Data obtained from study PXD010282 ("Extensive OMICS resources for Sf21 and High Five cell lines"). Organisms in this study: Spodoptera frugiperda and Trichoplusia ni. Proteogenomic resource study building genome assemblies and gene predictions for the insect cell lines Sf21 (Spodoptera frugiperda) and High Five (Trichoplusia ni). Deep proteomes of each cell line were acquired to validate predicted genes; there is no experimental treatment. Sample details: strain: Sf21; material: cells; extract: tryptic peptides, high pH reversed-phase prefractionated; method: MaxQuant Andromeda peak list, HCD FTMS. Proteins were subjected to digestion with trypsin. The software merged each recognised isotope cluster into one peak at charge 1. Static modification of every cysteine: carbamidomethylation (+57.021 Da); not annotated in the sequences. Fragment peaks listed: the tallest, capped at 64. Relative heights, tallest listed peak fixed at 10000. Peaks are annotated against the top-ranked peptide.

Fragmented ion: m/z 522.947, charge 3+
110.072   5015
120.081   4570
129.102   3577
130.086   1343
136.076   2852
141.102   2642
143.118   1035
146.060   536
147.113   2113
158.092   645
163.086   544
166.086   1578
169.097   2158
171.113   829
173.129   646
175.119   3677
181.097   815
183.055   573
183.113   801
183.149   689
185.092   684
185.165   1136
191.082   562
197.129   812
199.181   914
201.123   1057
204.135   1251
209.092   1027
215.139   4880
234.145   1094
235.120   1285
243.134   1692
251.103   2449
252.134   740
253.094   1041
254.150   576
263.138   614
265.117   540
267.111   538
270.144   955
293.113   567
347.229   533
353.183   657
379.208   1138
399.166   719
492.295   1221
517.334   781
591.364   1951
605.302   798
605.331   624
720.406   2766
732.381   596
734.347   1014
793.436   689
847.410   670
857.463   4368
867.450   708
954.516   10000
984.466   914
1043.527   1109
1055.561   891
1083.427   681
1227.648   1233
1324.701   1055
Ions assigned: 175.119 [y1+] | 379.208 [y3+] | 492.295 [y4+] | 591.364 [y5+] | 720.406 [y6+] | 857.463 [y7+] | 954.516 [y8+] | 1055.561 [y9+] | 1227.648 [y11+] | 1324.701 [y12+] | 243.134 [b2+] | 158.092 [y1-NH3+] | 215.139 [a2+] | 141.102 [PA-CO internal] | 143.118 [LG-CO internal] | 169.097 [PA internal] | 171.113 [LG internal] | 235.120 [PH internal] | 252.134 [PAT-H2O internal] | 267.111 [HE internal] | 270.144 [PAT internal] | 605.302 [PATTPH internal] | 110.072 [imm H] | 120.081 [imm F]
Putative peptide: LEPATTPHEVLGFR, 99%
PTMs: none
Chemical formula: C71H111N19O21
Explained intensity: 58%
Backbone bonds with an ion: 10 of 13
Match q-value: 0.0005
Measured neutral mass: 1565.819 Da